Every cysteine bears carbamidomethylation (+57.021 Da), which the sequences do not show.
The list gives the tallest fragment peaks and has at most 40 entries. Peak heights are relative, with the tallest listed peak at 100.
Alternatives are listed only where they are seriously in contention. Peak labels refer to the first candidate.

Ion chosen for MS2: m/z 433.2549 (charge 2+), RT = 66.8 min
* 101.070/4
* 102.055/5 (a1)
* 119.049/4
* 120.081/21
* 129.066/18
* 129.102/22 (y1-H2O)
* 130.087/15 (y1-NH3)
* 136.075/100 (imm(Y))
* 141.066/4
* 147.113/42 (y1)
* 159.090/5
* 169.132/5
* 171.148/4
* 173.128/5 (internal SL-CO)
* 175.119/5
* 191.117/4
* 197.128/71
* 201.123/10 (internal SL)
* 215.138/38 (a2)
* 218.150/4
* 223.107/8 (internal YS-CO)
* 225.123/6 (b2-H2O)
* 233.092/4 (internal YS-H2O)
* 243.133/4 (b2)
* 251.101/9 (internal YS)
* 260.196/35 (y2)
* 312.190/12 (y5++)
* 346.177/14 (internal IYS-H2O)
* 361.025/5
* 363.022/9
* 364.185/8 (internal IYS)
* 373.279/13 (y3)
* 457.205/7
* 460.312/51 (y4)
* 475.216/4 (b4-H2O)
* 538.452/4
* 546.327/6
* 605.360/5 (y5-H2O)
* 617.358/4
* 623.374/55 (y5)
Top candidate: EIYSLLK, 98%
PTMs: none; Chemical formula: C41H68N8O12; Theoretical neutral mass: 864.4957 Da; Precursor mass error: -0.5 ppm; Intensity explained: 72%; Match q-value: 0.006; Protein: Nuclear pore complex protein Nup205 (AXG93_977s1120, A0A176WBF7); Protein's organism: Marchantia polymorpha

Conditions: Derived from Marchantia polymorpha. Enzyme: trypsin. Fragmentation: HCD; instrument: Q Exactive Plus.